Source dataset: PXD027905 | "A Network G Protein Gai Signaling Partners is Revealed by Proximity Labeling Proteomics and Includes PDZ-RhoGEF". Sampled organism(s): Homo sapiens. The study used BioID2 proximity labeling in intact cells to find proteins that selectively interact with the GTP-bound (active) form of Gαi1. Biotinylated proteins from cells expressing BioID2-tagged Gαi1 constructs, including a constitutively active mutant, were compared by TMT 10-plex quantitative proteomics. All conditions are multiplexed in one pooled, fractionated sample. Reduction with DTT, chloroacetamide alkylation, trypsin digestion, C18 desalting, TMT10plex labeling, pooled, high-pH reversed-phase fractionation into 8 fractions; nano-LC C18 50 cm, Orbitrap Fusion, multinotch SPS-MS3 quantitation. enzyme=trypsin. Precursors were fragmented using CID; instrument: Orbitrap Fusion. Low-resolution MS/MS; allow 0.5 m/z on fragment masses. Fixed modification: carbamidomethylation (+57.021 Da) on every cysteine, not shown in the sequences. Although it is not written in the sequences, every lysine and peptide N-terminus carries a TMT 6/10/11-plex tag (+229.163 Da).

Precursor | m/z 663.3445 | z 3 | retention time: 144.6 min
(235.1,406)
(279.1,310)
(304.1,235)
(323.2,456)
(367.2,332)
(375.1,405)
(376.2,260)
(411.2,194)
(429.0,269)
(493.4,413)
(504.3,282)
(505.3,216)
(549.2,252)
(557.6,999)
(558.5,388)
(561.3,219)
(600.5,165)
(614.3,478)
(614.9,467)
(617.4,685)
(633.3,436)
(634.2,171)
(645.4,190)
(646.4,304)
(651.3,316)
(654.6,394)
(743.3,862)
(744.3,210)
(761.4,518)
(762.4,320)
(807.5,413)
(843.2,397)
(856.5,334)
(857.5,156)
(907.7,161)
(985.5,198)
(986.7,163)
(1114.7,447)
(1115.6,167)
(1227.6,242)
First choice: DLVWLEEIQEEAER 99%
Elemental formula: C85[13C]4H139N20[15N]O30
Precursor error: +0.8 ppm
Bonds covered: 9 of 13
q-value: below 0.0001
Protein: Inner centromere protein (INCENP, Q9NQS7)
Protein positions: 30-43
Protein's organism: Homo sapiens
Order not fixed by the main ion series: D1-L5
Ions assigned:
304.1	y2
375.1	y3
504.3	y4
633.3	y5
761.4	y6
856.5	b5
985.5	b6
1114.7	b7
614.3	b8++
807.5	b11++
843.2	b12++
907.7	b13++
493.4	b6++ or y8-H2O++
1227.6	b8 or y10-H2O
634.2	y5 iso1
762.4	y6 iso1
857.5	b5 iso1
1115.6	b7 iso1